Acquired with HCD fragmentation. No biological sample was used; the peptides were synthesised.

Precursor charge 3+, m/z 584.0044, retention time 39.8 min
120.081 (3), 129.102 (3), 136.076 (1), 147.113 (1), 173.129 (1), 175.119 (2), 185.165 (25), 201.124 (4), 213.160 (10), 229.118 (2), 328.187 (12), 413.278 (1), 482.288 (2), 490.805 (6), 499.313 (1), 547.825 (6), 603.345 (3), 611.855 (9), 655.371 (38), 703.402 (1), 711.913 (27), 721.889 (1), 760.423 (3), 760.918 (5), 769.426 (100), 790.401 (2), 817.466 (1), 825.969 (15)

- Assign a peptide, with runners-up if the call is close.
  VLDLSQNPISAIPARR
Match probability: 99%

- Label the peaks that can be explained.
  {"175.119": "y1", "499.313": "y4", "490.805": "y9²⁺", "547.825": "y10²⁺", "611.855": "y11²⁺", "655.371": "y12²⁺", "711.913": "y13²⁺", "769.426": "y14²⁺", "825.969": "y15²⁺", "213.160": "b2", "328.187": "b3", "482.288": "y4-NH3", "603.345": "y11-NH3²⁺", "703.402": "y13-NH3²⁺", "760.423": "y14-H2O²⁺", "760.918": "y14-NH3²⁺", "185.165": "a2", "173.129": "int. LS-CO", "201.124": "int. LS", "229.118": "int. LD"}

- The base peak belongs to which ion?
  m/z: 769.426 | Ion: y14²⁺ | Description: the last 14 residues (DLSQNPISAIPARR), charge 2+

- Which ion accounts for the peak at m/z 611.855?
  The peak at m/z 611.855 belongs to y11²⁺, i.e. the last 11 residues (QNPISAIPARR), charge 2+.

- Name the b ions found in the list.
  b2 and b3.

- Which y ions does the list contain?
  y1, y4, y9, y10, y11, y12, y13, y14 and y15.